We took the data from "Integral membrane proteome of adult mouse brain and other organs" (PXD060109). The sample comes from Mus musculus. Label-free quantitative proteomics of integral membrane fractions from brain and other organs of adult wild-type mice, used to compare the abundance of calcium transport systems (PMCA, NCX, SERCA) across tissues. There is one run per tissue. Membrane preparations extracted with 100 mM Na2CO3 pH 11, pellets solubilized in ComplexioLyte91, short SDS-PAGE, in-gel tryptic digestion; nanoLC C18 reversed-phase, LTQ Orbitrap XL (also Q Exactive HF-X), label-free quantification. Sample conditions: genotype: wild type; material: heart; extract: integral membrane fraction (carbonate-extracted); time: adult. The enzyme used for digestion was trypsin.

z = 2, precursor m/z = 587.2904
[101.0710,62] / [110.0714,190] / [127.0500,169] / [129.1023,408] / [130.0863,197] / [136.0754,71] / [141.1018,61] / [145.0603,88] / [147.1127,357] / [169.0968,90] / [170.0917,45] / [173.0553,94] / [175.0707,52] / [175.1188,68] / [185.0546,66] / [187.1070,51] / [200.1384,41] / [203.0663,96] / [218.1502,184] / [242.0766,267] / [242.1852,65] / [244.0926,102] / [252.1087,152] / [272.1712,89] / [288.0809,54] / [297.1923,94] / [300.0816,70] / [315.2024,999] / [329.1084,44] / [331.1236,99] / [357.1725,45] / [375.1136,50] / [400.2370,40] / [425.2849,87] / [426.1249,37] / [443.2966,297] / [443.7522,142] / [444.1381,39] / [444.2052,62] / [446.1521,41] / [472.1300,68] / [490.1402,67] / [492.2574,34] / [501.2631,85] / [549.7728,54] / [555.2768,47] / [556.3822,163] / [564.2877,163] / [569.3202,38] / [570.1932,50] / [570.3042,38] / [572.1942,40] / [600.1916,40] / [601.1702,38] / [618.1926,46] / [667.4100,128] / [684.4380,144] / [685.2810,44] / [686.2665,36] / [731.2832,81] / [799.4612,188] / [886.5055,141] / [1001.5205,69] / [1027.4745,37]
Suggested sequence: (fo)-GSDSDQLKPAK (medium, 80%); GS(fo)DSDQLKPAK (very low, 5%)
Same sequence; the site is what is uncertain.
Explained peaks (top candidate): 101.0710: immonium Q, 129.1023: y1-H2O, 130.0863: y1-NH3, 141.1018: internal-PA-CO, 145.0603: a2, 147.1127: y1, 169.0968: internal-PA, 173.0553: b2, 175.0707: internal-SD-CO, 185.0546: internal-SD-H2O, 200.1384: y2-H2O, 203.0663: internal-SD, 218.1502: y2, 242.1852: internal-LK, 244.0926: internal-DQ, 288.0809: b3, 297.1923: y3-H2O, 315.2024: y3, 331.1236: internal-SDQ, 375.1136: b4, 400.2370: y7++, 425.2849: y4-H2O, 443.2966: y4, 443.7522: y8++, 444.2052: internal-SDQL, 446.1521: internal-DSDQ, 472.1300: b5-H2O, 490.1402: b5, 492.2574: y9-H2O++, 501.2631: y9++, 556.3822: y5, 600.1916: b6-H2O, 601.1702: b6-NH3, 618.1926: b6, 667.4100: y6-NH3, 684.4380: y6, 731.2832: b7, 799.4612: y7, 886.5055: y8, 1001.5205: y9, 1027.4745: b10